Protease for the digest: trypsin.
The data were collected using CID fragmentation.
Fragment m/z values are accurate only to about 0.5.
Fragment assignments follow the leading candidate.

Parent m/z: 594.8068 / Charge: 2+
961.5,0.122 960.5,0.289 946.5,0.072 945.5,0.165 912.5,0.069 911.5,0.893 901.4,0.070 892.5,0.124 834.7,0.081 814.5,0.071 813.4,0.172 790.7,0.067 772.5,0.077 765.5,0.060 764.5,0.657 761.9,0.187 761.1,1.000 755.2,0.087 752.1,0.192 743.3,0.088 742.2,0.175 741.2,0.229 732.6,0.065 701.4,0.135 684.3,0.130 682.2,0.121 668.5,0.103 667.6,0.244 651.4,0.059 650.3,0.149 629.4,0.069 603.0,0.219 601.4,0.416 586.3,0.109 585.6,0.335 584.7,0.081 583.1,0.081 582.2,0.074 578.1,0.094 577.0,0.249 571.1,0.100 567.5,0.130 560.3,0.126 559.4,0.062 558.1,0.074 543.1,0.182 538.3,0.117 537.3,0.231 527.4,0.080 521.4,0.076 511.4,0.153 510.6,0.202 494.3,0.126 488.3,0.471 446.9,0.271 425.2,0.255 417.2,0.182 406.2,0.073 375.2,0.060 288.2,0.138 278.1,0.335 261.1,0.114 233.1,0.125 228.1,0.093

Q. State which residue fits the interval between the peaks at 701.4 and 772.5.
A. gap=71.1; residue=alanine (A); residue mass=71.0

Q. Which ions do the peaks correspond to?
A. 261.1 [b2-17], 278.1 [b2], 288.2 [y2], 417.2 [y3], 425.2 [b3], 488.3 [y4], 560.3 [a4], 571.1 [b4-17], 585.6 [precursor-18^2], 601.4 [y5], 684.3 [b5-17], 701.4 [b5], 764.5 [y6], 765.5 [y6 13C], 772.5 [b6], 901.4 [b7], 911.5 [y7], 912.5 [y7 13C]

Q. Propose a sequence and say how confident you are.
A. {"YNFYLAEIR": "confident"}

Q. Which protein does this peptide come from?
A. Uncharacterized protein (SAMN02745229_03920, A0A1M6FI93, Butyrivibrio fibrisolvens), residues 250 to 258.

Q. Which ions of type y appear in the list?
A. y2, y3, y4, y5, y6 and y7.

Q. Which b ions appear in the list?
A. b2, b3, b5, b6 and b7.

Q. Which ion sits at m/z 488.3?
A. m/z 488.3 is y4: the last 4 residues (AEIR), charge 1+.